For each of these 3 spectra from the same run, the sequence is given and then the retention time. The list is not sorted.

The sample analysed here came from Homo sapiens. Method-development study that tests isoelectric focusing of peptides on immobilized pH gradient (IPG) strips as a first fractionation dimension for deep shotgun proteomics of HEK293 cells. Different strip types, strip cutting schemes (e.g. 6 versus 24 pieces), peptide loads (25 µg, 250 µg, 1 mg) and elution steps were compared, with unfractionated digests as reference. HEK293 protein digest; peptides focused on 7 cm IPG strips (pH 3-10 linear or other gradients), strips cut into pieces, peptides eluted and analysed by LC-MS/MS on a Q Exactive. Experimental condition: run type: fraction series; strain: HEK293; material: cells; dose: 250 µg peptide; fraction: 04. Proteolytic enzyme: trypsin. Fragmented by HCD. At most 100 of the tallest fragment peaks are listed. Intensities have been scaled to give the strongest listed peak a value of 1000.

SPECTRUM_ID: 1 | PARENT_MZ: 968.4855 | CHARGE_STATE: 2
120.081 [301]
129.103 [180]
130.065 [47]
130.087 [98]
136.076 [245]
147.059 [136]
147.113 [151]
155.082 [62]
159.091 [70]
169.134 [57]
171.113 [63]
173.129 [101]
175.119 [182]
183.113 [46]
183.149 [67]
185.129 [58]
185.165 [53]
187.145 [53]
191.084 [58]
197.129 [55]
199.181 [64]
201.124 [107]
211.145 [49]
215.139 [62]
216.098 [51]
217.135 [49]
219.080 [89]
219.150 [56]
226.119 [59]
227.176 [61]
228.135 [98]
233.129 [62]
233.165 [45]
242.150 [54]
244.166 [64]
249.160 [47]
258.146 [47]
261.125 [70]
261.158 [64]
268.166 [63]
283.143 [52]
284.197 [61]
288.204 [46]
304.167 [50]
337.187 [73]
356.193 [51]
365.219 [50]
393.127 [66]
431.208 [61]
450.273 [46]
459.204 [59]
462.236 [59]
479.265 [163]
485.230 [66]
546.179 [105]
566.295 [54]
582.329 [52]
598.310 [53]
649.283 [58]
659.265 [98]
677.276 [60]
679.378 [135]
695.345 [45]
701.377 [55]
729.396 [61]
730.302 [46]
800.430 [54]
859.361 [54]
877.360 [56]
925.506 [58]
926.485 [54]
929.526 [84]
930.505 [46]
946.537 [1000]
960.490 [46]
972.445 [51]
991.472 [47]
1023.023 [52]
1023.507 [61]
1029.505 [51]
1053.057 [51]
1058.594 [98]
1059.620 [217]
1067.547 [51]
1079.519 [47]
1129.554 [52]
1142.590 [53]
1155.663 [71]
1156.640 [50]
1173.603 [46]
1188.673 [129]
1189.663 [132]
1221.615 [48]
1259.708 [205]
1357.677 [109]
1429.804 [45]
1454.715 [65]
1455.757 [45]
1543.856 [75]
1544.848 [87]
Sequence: [Carbamyl]-SMMGGGLAEIPGLSINFAK
Confidence: 0.99
Alternatives: n/a
Labelled peaks: {"y1": 147.113, "y3": 365.219, "y4": 479.265, "y6": 679.378, "y9": 946.537, "y10": 1059.620, "y11": 1188.673, "y12": 1259.708, "y14": 1429.804, "y16": 1543.856, "b3": 393.127, "b7": 677.276, "b9": 877.360, "y1-H2O": 129.103, "y1-NH3": 130.087, "y2-NH3": 201.124, "y4-NH3": 462.236, "b6-H2O": 546.179, "b7-H2O": 659.265, "b8-H2O": 730.302, "a7": 649.283, "internal-GGL": 228.135, "internal-GLA": 242.150, "internal-GLS": 258.146, "internal-IPG": 268.166, "internal-PGLSIN": 582.329, "immonium F": 120.081, "y16 13C": 1544.848}
Eluted at 154.4 min

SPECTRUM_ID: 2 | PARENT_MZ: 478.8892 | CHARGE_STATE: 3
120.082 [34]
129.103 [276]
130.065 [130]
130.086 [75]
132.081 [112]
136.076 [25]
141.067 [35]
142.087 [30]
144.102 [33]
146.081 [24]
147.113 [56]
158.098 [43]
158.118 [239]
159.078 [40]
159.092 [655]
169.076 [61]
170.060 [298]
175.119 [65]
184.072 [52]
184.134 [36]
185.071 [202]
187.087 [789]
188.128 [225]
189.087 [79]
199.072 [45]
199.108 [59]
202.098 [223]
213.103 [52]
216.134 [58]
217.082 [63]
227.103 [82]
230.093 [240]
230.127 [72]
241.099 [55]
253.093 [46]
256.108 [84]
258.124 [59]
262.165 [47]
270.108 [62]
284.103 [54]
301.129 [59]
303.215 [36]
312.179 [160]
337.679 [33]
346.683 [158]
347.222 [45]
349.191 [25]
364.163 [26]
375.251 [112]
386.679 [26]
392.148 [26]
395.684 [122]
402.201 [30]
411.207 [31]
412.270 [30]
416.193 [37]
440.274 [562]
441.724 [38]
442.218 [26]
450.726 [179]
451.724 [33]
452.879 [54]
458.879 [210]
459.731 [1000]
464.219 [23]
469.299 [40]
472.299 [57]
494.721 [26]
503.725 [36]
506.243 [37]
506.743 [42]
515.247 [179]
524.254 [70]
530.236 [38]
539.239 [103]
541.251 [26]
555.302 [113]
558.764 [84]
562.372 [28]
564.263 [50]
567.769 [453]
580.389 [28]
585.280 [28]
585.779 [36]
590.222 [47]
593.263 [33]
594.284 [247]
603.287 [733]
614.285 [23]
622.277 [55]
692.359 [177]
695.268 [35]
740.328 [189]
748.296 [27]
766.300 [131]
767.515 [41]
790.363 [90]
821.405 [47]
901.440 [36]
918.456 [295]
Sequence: [Carbamyl]-WASEPEHDHRK
Confidence: 0.99
Alternatives: n/a
Labelled peaks: {"y1": 147.113, "y2": 303.215, "y3": 440.274, "y4": 555.302, "y5": 692.359, "y5++": 346.683, "y6": 821.405, "y6++": 411.207, "y7": 918.456, "y7++": 459.731, "y8++": 524.254, "y9++": 567.769, "y10++": 603.287, "b1": 230.093, "b2": 301.129, "y1-H2O": 129.103, "y1-NH3": 130.086, "y5-H2O++": 337.679, "y6-H2O++": 402.201, "y7-H2O++": 450.726, "y8-H2O++": 515.247, "y9-H2O++": 558.764, "y10-H2O++": 594.284, "a1": 202.098, "internal-AS-H2O": 141.067, "internal-AS": 159.078, "internal-SE-CO": 189.087, "internal-SE-H2O": 199.072, "internal-EP-CO": 199.108, "internal-SE": 217.082, "internal-EP": 227.103, "internal-HD": 253.093, "internal-PEH": 364.163, "immonium W": 159.092}
Probable co-eluting peptide: SKFEDMAK, 2+, precursor 478.23. Ions: b2 216.134, y3 349.191, y4 464.219, y5 593.263, y6 740.328
Eluted at 26.5 min

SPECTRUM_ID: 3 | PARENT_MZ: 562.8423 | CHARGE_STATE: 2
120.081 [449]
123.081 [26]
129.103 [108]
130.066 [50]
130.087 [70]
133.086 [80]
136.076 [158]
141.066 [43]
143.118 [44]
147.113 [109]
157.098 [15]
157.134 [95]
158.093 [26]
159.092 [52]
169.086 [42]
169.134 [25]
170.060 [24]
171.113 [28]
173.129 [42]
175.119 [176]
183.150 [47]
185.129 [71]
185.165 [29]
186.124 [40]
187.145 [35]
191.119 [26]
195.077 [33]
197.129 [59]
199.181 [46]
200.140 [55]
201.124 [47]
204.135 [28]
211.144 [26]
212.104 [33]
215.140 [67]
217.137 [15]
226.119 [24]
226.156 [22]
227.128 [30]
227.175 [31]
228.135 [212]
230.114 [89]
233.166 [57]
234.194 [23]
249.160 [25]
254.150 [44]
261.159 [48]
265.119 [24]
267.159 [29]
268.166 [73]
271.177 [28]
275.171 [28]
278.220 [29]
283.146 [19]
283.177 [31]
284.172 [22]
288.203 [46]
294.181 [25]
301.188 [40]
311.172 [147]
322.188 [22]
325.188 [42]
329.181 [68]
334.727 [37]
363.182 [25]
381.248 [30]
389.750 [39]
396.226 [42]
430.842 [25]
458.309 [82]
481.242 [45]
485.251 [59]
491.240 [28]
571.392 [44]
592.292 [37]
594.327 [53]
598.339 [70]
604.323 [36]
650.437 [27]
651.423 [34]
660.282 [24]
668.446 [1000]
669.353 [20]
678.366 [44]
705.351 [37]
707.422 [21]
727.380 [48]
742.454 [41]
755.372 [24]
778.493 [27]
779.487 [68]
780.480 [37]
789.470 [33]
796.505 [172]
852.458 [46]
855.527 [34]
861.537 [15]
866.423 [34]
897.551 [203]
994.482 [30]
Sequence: [Carbamyl]-ALTQPLGLLR
Confidence: 0.99
Alternatives: n/a
Labelled peaks: {"y1": 175.119, "y2": 288.203, "y4": 458.309, "y5": 571.392, "y6": 668.446, "y6++": 334.727, "y7": 796.505, "y8": 897.551, "b2": 228.135, "b3": 329.181, "y1-NH3": 158.093, "y2-NH3": 271.177, "y6-NH3": 651.423, "b3-H2O": 311.172, "a2": 200.140, "a3": 301.188, "internal-PLG": 268.166, "internal-PLGL": 381.248, "internal-QPLG": 396.226}
Eluted at 161.8 min